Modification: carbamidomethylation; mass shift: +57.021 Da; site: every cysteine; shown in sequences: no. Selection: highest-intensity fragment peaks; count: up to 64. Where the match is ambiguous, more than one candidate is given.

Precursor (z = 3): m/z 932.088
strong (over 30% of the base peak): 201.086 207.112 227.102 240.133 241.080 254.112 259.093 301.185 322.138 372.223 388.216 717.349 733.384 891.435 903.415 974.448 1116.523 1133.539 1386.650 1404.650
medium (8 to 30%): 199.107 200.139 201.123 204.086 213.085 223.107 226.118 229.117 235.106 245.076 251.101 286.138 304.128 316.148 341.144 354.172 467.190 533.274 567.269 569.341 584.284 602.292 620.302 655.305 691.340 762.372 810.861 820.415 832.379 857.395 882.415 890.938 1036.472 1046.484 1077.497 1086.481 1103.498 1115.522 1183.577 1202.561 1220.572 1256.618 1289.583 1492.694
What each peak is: 301.185 [y(3)+], 388.216 [y(4)+], 733.384 [y(7)+], 820.415 [y(8)+], 1133.539 [y(11)+], 567.269 [y(11)++], 1220.572 [y(12)+], 1404.650 [y(14)+], 235.106 [b(2)+], 322.138 [b(3)+], 655.305 [b(6)+], 1115.522 [y(11)-H2O+], 1116.523 [y(11)-NH3+], 1202.561 [y(12)-H2O+], 1289.583 [y(13)-H2O+], 1386.650 [y(14)-H2O+], 890.938 [y(18)-H3PO4++], 304.128 [b(3)-H2O+], 467.190 [b(4)-H2O+], 207.112 [a(2)+], 199.107 [int PT], 223.107 [int YS-CO], 251.101 [int YS], 286.138 [int SPT]
Peptide matches:
1. AYSYVASSSPPLS(ph)PSSPSESPTFSPGK (likely, 70%)
2. AYSYVASSS(ph)PPLSPSSPSESPTFSPGK (unlikely, 10%)
These differ only in where the modification sits.

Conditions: The study covers Macaca mulatta and Rattus norvegicus. Sample details: material: dorsolateral prefrontal cortex; time: 7 years of age; age group: young; extract: heat-stable fraction, TiO2 phosphopeptide enrichment. Proteolysis: trypsin. MS used: Q Exactive.